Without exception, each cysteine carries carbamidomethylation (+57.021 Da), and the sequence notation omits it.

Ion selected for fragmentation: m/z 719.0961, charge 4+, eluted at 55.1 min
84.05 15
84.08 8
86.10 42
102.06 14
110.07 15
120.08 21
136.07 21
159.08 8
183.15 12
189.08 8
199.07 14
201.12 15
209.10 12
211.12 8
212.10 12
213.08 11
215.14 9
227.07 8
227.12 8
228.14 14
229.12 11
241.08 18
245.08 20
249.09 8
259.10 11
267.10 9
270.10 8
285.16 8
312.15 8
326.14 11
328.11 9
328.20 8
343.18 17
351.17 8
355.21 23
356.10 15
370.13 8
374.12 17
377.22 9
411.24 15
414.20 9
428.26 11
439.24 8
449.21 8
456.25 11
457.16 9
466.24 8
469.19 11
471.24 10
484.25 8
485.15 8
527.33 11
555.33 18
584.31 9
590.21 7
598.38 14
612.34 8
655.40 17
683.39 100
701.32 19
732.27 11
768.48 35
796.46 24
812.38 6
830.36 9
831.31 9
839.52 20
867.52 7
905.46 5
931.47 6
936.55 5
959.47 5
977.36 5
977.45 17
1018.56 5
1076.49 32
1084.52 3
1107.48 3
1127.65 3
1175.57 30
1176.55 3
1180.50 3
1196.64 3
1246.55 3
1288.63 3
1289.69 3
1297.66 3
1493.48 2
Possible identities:
1. ARDIVAGIASEEEDEIVVFEGCEHAK 99%
Chemical formula: C122H193N33O45S | Precursor error: +0.1 ppm | Bonds covered: 15 of 25 | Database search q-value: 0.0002 | Precursor neutral mass: 2872.355 Da | Order not fixed by the main ion series: A1-R2, A6-G7, S10-E15, G21-C22, H24-K26
Peak assignments:
* 355.21 = y3
* 484.25 = y4
* 701.32 = y6
* 830.36 = y7
* 977.45 = y8
* 1076.49 = y9
* 1175.57 = y10
* 1288.63 = y11
* 228.14 = b2
* 343.18 = b3
* 456.25 = b4
* 555.33 = b5
* 683.39 = b7
* 796.46 = b8
* 867.52 = b9
* 201.12 = y2-NH3
* 466.24 = y4-H2O
* 211.12 = b2-NH3
* 326.14 = b3-NH3
* 439.24 = b4-NH3
* 936.55 = b10-H2O
* 428.26 = a4
* 527.33 = a5
* 655.40 = a7
* 768.48 = a8
* 839.52 = a9
* 159.08 = int(AS)
* 209.10 = int(HA)
* 227.07 = int(ED-H2O)
* 229.12 = int(DI)
* 241.08 = int(EE-H2O)
* 245.08 = int(ED)
* 259.10 = int(EE)
* 374.12 = int(EED)
* 84.05 = imm E-H2O
* 84.08 = imm K-NH3
* 86.10 = imm L/I
* 102.06 = imm E
* 110.07 = imm H
* 120.08 = imm F
* 1176.55 = y10 iso1

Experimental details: Protein digestion was performed with trypsin.